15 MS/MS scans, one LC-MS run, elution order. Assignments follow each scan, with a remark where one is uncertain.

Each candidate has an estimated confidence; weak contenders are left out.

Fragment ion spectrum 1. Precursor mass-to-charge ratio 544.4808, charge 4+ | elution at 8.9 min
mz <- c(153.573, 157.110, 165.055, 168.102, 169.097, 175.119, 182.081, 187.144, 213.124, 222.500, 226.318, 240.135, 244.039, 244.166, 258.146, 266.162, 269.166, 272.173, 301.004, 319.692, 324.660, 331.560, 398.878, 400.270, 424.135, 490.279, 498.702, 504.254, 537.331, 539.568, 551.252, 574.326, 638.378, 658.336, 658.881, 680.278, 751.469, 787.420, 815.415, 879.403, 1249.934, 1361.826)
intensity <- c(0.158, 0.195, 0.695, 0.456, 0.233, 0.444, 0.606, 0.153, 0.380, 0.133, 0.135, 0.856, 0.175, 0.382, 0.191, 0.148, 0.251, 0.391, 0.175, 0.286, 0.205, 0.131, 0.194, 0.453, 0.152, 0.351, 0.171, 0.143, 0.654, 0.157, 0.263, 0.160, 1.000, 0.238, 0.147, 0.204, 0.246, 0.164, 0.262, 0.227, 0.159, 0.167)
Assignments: -
Ranked matches: not identified
Observed mass: 2173.894 Da

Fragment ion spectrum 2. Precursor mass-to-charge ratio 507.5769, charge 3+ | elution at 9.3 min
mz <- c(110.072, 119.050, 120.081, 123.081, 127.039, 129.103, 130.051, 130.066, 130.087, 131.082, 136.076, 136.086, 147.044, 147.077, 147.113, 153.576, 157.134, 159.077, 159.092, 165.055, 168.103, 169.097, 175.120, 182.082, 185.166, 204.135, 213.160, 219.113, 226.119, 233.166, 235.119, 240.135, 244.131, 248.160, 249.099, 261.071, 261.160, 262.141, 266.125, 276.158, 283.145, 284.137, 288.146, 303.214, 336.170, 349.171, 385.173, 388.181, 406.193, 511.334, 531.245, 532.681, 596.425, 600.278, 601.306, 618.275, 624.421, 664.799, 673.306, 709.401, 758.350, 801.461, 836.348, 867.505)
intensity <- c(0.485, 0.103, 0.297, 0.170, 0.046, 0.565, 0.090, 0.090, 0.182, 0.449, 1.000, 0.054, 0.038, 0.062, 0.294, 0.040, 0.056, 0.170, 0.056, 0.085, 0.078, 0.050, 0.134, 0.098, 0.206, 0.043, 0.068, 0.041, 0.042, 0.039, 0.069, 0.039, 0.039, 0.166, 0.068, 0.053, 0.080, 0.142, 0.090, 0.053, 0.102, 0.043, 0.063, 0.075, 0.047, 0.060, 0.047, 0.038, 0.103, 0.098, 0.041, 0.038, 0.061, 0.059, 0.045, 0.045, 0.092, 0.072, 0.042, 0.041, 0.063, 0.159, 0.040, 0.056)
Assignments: 147.11 [y1 +K] | 262.14 [y2 +D] | 349.17 [y3 +S] | 406.19 [y4 +G] | 159.08 [b2 +SA] | 758.35 [b6] | 129.10 [y1-H2O] | 130.09 [y1-NH3] | 244.13 [y2-H2O] | 388.18 [y4-H2O] | 618.28 [y6-NH3] | 673.31 [y11-NH3^2] | 131.08 [a2] | 159.09 [imm(W)]
Ranked matches:
  SAQRWEQQTGSDK - fairly high, 95%
Mods: none | Molecular formula: C62H97N21O24 | Observed mass: 1519.709 Da | Order not shown by the fragments: S1-A2, Q3-E6, Q7-T9

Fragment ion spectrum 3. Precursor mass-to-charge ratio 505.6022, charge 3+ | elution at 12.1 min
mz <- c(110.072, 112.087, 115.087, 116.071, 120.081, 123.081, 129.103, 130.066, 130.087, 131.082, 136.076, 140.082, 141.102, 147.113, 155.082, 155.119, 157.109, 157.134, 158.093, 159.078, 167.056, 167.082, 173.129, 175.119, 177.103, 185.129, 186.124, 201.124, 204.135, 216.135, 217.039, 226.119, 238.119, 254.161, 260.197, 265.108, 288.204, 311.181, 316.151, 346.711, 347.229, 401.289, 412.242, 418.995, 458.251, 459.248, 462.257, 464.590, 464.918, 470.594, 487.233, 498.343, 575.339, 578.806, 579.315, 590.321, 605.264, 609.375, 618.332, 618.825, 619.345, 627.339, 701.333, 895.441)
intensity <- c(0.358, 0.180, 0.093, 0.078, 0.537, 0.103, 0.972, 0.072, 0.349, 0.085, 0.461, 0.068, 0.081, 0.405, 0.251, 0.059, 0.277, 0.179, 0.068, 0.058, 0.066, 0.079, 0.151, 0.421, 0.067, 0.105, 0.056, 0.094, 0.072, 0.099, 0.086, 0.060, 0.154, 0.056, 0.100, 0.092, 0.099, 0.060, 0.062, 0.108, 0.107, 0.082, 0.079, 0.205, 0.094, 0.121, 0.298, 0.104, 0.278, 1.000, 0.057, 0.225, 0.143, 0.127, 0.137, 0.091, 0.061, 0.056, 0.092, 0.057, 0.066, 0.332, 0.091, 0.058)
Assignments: -
Ranked matches: not identified
Observed mass: 1513.785 Da

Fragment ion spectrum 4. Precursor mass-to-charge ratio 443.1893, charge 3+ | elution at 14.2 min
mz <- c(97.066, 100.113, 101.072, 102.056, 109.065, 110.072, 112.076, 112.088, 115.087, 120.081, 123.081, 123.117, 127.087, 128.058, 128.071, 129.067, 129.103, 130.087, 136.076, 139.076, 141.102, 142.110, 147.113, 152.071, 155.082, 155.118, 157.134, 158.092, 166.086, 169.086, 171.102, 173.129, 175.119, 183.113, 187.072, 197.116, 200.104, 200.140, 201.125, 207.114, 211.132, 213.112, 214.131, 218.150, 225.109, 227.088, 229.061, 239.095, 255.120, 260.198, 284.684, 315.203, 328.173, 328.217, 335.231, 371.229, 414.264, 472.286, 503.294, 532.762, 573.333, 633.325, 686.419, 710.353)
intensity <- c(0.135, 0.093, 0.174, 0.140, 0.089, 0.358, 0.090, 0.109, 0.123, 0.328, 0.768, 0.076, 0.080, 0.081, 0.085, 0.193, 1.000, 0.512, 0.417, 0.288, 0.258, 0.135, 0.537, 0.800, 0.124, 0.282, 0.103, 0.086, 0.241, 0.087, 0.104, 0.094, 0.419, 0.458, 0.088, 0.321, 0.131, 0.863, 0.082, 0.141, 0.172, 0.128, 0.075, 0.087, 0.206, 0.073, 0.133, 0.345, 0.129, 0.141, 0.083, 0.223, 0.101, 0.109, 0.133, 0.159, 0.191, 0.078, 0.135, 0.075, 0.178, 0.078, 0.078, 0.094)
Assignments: -
Ranked matches: none found
Observed mass: 1326.546 Da

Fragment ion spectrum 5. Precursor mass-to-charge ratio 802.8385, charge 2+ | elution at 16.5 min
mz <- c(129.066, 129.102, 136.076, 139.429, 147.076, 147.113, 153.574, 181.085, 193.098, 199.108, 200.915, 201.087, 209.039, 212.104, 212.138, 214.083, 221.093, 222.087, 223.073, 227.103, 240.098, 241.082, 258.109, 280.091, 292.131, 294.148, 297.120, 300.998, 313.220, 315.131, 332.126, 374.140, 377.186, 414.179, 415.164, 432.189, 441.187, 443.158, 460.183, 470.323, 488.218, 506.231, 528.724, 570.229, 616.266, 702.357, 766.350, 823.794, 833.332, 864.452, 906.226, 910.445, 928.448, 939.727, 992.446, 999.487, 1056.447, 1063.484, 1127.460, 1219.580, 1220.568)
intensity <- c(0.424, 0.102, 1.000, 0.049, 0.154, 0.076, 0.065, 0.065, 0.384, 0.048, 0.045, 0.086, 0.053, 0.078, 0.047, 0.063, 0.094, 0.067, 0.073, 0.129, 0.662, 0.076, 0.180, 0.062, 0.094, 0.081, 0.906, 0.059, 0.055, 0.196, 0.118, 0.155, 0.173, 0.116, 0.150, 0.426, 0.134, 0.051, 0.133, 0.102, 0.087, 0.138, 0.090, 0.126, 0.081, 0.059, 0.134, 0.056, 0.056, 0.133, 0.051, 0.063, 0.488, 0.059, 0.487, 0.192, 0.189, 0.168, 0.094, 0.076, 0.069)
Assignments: -
Ranked matches: no confident match
Observed mass: 1603.662 Da

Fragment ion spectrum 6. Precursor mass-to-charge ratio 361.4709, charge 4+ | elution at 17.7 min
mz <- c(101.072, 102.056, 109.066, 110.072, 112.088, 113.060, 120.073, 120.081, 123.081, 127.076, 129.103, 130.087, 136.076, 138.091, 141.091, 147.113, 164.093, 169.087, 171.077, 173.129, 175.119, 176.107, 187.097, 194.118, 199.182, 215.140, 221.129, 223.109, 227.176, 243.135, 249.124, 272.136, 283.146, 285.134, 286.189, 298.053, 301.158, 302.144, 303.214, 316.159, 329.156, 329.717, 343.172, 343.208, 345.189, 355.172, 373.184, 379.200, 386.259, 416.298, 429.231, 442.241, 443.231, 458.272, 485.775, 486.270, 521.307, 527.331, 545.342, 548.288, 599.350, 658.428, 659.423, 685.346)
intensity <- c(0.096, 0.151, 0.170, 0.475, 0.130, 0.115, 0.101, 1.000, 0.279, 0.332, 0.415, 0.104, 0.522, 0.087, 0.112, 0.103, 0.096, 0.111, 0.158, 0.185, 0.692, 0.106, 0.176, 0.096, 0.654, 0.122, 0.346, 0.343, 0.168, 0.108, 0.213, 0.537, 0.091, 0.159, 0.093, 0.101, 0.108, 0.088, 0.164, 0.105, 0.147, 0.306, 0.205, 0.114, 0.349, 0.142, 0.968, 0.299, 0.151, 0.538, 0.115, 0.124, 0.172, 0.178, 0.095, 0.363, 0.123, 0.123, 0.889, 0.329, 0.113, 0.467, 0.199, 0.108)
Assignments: -
Ranked matches: unknown
Observed mass: 1441.854 Da

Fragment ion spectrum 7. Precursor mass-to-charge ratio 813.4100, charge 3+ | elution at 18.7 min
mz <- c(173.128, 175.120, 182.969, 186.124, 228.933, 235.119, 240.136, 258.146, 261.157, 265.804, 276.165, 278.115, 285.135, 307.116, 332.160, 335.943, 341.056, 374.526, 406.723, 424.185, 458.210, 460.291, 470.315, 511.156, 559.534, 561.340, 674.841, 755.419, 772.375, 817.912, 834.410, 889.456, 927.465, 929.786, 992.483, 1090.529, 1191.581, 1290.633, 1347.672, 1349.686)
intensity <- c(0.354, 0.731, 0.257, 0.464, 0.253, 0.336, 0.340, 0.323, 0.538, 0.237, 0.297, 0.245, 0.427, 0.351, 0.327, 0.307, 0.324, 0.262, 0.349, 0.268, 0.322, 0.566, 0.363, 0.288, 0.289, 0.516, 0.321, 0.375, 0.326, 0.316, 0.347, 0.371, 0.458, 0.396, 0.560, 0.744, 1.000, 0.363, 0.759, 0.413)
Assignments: -
Ranked matches: not identified
Observed mass: 2437.208 Da

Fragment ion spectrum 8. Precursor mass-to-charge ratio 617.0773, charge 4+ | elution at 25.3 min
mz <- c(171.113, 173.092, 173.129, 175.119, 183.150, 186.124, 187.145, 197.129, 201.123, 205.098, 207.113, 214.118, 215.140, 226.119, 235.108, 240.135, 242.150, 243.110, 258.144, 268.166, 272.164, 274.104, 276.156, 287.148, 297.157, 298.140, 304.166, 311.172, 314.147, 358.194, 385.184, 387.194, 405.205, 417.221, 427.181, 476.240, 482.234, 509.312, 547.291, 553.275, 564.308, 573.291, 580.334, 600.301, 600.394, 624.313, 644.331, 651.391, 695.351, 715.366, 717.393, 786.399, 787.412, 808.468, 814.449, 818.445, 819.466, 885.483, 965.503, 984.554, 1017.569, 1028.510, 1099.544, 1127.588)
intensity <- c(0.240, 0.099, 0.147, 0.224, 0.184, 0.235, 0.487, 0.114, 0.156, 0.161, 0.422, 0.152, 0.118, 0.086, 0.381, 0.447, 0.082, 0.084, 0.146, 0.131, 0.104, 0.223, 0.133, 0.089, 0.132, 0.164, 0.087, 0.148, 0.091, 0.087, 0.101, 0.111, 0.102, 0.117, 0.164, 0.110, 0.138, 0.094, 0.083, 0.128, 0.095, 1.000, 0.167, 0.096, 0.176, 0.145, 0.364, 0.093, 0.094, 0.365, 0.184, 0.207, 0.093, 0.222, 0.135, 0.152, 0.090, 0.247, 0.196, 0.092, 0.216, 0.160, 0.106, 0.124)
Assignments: -
Ranked matches: unknown
Observed mass: 2464.280 Da

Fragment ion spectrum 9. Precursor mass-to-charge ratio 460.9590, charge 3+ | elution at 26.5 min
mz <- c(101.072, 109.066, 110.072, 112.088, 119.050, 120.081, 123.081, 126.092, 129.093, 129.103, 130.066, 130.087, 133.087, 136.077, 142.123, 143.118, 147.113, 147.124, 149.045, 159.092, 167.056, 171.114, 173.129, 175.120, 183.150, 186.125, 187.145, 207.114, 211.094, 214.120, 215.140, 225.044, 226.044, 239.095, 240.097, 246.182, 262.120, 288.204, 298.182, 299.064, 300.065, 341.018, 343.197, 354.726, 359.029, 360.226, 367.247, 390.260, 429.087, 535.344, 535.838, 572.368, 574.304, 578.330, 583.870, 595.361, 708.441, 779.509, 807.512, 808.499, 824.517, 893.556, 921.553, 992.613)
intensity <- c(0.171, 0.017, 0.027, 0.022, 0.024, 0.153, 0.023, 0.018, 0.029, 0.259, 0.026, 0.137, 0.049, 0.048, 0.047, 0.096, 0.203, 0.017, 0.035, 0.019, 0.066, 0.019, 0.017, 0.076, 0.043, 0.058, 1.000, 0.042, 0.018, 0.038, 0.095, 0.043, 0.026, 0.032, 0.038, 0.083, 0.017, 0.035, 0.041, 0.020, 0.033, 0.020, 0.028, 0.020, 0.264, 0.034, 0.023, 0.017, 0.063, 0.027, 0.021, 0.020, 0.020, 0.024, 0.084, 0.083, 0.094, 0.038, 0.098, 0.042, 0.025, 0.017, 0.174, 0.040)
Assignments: 147.11 [y1 +K] | 246.18 [y2 +V] | 360.23 [y3 +N] | 535.34 [y9^2] | 583.87 [y10^2 +P] | 215.14 [b2 +TL] | 129.10 [y1-H2O] | 130.09 [y1-NH3] | 343.20 [y3-NH3] | 187.15 [a2] | 367.25 [internal PLR] | 595.36 [internal PLRID] | 708.44 [internal PLRIDL] | 112.09 [imm(R-NH3)]
Ranked matches:
  TLPLRIDLVNVK - fairly high, 95%
Mods: none | Molecular formula: C63H113N17O17 | Observed mass: 1379.855 Da | Order not shown by the fragments: T1-L2, L4-V9

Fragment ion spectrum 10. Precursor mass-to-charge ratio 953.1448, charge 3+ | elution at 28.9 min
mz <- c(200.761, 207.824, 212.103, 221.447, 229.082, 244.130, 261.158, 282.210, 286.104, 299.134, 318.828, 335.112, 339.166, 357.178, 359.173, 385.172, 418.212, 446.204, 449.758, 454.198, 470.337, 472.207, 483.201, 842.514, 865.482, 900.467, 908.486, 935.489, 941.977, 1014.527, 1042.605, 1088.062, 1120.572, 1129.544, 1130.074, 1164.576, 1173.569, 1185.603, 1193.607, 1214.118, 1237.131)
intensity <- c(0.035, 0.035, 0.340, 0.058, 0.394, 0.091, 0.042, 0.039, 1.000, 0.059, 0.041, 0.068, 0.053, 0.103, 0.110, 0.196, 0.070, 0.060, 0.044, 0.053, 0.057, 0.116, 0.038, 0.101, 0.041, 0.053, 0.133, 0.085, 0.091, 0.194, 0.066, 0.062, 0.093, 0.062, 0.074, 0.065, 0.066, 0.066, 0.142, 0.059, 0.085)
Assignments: -
Ranked matches: none found
Observed mass: 2856.413 Da

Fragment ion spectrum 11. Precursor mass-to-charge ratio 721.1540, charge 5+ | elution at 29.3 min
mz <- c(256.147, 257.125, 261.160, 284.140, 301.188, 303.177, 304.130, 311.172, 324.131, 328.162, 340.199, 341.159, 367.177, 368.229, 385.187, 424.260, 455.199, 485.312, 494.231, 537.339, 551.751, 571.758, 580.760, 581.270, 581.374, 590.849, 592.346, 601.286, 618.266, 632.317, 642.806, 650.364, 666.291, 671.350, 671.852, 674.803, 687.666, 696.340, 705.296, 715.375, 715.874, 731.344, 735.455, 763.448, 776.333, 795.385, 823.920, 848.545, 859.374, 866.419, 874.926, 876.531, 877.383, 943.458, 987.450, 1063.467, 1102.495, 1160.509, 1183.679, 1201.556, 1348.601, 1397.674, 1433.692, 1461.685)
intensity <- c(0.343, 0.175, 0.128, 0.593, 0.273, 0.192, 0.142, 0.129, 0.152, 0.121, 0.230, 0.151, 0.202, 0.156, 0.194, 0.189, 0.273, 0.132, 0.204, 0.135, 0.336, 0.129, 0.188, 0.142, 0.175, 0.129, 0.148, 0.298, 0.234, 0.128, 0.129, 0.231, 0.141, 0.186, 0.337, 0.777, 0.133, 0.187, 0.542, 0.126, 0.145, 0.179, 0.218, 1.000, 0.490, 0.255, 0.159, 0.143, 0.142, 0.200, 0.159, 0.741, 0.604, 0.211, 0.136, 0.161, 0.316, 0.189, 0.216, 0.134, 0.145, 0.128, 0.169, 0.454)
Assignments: -
Ranked matches: unassigned
Observed mass: 3600.734 Da

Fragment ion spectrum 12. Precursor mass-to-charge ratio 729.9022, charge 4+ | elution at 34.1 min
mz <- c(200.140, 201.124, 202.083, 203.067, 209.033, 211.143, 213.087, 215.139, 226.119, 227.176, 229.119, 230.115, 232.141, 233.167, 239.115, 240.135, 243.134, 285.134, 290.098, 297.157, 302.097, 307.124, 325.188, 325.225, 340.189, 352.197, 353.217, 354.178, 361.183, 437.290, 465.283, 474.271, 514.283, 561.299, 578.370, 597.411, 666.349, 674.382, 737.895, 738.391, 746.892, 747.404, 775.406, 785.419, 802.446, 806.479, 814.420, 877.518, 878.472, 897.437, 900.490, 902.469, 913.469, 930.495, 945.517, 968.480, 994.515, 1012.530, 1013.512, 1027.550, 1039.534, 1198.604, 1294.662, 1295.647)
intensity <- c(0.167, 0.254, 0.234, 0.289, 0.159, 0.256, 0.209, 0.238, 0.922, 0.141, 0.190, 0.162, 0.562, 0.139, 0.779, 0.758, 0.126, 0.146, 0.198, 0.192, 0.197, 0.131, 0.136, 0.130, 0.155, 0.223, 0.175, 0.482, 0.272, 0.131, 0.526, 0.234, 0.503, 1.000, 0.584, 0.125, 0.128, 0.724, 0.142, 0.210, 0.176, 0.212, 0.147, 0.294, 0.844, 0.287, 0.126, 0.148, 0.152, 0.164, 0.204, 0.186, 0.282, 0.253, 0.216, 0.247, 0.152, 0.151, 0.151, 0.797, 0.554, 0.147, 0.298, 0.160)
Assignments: -
Ranked matches: unknown
Observed mass: 2915.580 Da

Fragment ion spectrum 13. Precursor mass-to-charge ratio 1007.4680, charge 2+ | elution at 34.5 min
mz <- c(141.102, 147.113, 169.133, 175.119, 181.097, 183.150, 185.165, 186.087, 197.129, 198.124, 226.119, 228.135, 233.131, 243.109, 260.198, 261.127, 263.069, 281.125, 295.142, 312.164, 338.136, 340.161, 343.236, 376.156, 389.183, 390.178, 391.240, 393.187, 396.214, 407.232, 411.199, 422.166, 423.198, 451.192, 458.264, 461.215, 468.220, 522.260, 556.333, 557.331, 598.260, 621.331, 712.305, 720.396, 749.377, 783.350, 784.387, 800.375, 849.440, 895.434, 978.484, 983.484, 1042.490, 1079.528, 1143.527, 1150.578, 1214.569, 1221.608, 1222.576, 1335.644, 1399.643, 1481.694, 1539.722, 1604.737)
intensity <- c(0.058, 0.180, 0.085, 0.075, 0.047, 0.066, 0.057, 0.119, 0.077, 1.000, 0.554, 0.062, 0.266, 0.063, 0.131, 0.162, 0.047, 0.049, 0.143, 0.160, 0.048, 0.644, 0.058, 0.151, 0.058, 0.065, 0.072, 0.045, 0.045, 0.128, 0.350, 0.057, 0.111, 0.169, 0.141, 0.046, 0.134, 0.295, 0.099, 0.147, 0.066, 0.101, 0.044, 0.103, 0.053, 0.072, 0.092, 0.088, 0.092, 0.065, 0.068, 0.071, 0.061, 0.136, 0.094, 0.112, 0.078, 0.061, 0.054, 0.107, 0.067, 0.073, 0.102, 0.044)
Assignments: -
Ranked matches: no peptide assigned
Observed mass: 2012.921 Da

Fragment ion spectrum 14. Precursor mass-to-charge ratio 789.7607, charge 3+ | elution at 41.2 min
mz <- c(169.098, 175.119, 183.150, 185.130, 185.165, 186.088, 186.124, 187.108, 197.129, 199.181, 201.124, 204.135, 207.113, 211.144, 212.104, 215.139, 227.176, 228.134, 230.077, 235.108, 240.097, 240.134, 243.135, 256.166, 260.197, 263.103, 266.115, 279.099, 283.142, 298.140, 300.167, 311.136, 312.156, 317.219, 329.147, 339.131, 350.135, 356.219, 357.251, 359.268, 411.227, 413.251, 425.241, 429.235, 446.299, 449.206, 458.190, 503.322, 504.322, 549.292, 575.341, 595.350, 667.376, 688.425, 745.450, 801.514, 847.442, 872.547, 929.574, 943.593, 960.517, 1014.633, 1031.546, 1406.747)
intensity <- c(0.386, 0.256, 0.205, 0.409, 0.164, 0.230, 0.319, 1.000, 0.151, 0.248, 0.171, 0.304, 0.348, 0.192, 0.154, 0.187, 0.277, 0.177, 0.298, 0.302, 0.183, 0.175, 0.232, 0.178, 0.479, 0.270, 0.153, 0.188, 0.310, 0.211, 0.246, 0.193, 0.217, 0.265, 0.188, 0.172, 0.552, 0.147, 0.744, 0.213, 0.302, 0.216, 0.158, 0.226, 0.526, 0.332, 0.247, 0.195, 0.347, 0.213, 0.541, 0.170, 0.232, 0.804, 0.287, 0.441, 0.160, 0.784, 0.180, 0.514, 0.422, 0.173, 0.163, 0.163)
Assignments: -
Ranked matches: not identified
Observed mass: 2366.260 Da

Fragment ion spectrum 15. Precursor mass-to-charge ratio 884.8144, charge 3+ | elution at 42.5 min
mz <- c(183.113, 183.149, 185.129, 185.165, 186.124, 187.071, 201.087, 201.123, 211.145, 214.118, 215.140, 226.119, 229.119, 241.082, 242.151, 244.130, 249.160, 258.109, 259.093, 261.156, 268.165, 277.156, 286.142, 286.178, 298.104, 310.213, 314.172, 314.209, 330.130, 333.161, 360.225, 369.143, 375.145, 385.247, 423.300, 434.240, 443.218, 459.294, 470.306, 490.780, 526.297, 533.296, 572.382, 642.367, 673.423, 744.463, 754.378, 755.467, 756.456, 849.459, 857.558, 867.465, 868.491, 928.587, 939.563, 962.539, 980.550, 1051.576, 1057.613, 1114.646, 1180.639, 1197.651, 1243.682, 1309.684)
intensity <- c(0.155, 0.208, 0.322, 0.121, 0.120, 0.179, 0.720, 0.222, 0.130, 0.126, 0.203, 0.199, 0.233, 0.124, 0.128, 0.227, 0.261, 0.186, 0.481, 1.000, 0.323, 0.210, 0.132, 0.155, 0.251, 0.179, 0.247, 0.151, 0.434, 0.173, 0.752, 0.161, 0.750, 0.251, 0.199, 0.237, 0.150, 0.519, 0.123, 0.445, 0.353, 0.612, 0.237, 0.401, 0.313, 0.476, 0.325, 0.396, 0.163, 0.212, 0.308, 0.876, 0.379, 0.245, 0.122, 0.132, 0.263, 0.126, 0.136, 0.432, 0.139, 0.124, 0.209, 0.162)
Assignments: -
Ranked matches: no reliable match
Observed mass: 2651.421 Da

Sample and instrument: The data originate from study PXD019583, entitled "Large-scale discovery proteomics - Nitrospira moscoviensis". Sample origin: Nitrospira moscoviensis. Experimental condition: strain: M-1; genome: NZ_CP011801.1; material: cells; medium: NOB mineral salts medium with nitrite; setting: membrane bioreactor, steady state; extract: membrane protein fraction (DDM solubilised). Protein digestion was performed with trypsin. Recorded on Q Exactive.